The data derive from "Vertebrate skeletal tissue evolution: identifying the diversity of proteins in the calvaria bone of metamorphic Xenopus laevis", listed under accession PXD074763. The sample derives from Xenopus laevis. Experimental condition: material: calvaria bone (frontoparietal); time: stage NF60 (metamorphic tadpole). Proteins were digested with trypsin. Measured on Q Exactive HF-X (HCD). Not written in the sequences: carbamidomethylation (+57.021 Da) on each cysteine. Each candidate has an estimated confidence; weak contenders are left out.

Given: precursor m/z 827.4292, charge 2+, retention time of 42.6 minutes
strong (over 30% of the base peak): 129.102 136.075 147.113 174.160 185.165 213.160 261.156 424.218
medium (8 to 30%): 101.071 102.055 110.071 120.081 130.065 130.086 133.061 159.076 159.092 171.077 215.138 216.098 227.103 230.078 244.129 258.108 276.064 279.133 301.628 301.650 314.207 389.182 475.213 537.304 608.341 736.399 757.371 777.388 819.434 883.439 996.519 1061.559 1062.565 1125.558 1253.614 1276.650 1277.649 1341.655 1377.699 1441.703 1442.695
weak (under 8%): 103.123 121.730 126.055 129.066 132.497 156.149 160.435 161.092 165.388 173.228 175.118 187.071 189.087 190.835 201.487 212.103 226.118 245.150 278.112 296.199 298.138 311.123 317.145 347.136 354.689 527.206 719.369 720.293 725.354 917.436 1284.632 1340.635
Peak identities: 147.113 = y1 +K, 261.156 = y2 +N, 424.218 = y3 +Y, 537.304 = y4 +L, 608.341 = y5 +A, 736.399 = y6 +Q, 883.439 = y7 +M[Oxidation], 996.519 = y8 +L, 1125.558 = y9 +E, 1253.614 = y10 +Q, 1441.703 = y12 +TS, 213.160 = b2 +VL, 314.207 = b3 +T, 129.102 = y1-H2O, 130.086 = y1-NH3, 244.129 = y2-NH3, 719.369 = y6-NH3, 819.434 = y7-CH4SO, 1061.559 = y9-CH4SO, 1276.650 = y11-CH4SO, 1377.699 = y12-CH4SO, 296.199 = b3-H2O, 185.165 = a2, 161.092 = internal-TS-CO, 171.077 = internal-TS-H2O, 189.087 = internal-TS, 215.138 = internal-LT, 216.098 = internal-SQ, 258.108 = internal-QE, 278.112 = internal-YN, 317.145 = internal-TSQ, 347.136 = internal-M[Oxidation]QA, 389.182 = internal-LM[Oxidation]Q, 101.071 = imm(Q), 102.055 = imm(E), 136.075 = imm(Y), 1277.649 = y11-CH4SO isotope, 1442.695 = y12 isotope
Rank 1: VLTSQELM[Oxidation]QALYNK, 99%
Calculated mass: 1652.8444 Da | Bonds covered: 12 of 13 | From protein: Pentraxin family member (LOC108699321, A0A1L8FBB8) | Organism: Xenopus laevis | Measured neutral mass: 1652.844 Da | Order not fixed by the main ion series: V1-L2